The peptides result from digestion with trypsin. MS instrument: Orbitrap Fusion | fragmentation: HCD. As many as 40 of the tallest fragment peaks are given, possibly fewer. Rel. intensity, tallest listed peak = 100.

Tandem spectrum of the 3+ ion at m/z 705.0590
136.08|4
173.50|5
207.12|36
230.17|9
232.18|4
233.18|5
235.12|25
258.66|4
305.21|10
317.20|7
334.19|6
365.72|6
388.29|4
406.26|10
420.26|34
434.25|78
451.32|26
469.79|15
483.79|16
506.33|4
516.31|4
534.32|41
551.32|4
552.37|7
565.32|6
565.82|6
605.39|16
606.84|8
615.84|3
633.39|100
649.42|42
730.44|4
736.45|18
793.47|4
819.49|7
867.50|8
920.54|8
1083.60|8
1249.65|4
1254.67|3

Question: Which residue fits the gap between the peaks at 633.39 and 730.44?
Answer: The gap equals 97.05 and corresponds to proline (P), which has a residue mass of 97.05.

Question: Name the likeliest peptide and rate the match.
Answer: [TMTpro]-TQVPHVYTM[Oxidation]SPTK[TMTpro] (prob. 99%)

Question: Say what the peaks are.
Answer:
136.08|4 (Y immonium)
173.50|5 (?)
207.12|36 (internal-PH-CO)
230.17|9 (?)
232.18|4 (?)
233.18|5 (?)
235.12|25 (internal-PH)
258.66|4 (?)
305.21|10 (tag ion)
317.20|7 (?)
334.19|6 (internal-VPH)
365.72|6 (?)
388.29|4 (?)
406.26|10 (b1)
420.26|34 (?)
434.25|78 (b5++)
451.32|26 (y1)
469.79|15 (?)
483.79|16 (b6++)
506.33|4 (a2)
516.31|4 (b2-H2O)
534.32|41 (b2)
551.32|4 (?)
552.37|7 (y2)
565.32|6 (b7++)
565.82|6 (b7++ 13C)
605.39|16 (a3)
606.84|8 (b8-H2O++)
615.84|3 (b8++)
633.39|100 (b3)
649.42|42 (y3)
730.44|4 (b4)
736.45|18 (y4)
793.47|4 (?)
819.49|7 (y5-CH4SO)
867.50|8 (b5)
920.54|8 (y6-CH4SO)
1083.60|8 (y7-CH4SO)
1249.65|4 (?)
1254.67|3 (?)

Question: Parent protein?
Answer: Ig gamma-1 chain C region (P20759), residues 222 to 234 (other genes whose proteins hold it: 1).

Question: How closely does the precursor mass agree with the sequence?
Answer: We calculate m/z 705.0584, so the error is +0.8 ppm.